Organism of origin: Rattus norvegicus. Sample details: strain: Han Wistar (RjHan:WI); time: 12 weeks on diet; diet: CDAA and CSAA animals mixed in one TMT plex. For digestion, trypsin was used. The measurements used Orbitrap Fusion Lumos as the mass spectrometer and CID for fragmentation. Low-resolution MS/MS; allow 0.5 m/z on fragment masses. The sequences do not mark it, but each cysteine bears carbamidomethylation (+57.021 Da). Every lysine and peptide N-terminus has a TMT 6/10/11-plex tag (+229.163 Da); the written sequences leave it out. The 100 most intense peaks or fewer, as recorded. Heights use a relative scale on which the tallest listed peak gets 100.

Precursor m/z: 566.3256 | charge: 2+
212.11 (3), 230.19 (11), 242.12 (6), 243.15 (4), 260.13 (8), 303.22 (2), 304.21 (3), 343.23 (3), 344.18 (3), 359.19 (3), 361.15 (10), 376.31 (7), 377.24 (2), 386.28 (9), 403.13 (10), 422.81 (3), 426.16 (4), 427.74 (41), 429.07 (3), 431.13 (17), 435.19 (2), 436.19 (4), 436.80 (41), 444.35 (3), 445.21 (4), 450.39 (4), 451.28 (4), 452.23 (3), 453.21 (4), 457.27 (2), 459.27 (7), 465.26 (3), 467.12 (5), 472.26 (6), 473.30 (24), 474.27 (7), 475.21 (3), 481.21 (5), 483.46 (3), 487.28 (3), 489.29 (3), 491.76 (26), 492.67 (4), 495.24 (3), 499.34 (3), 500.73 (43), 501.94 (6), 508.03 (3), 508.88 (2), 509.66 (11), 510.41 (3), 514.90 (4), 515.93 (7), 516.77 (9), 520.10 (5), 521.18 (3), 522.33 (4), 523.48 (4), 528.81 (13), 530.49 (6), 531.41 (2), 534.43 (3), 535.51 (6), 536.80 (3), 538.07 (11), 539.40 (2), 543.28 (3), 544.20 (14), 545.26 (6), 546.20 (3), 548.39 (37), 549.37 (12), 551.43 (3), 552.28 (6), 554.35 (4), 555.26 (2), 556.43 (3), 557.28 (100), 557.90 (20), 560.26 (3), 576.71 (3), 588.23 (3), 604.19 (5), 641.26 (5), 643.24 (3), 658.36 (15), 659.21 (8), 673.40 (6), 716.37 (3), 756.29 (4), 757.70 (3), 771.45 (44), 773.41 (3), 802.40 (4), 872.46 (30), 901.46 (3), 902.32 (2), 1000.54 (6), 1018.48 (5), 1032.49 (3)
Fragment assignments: 260.13 = y2+ +QL, 361.15 = y3+ +T, 773.41 = y7+, 359.19 = b1+ +E, 472.26 = b2+ +I, 658.36 = b4+ +GE, 771.45 = b5+ +L, 872.46 = b6+ +T, 1000.54 = b7+ +Q, 242.12 = y2-H2O+, 457.27 = y4-NH3+, 444.35 = a2+, 557.28 = precursor-H2O++, 659.21 = b4+ M+1
What it could be:
#1 EIGELTQL [0.99]
Chemical formula: C47[13C]4H87N10[15N]O17 | Precursor error: -1.7 ppm | Matched intensity: 28% | Backbone bonds with an ion: 6 of 7 | Precursor neutral mass: 1130.637 Da | Termini: one end was not made by the enzyme | Order taken from the database: G3-E4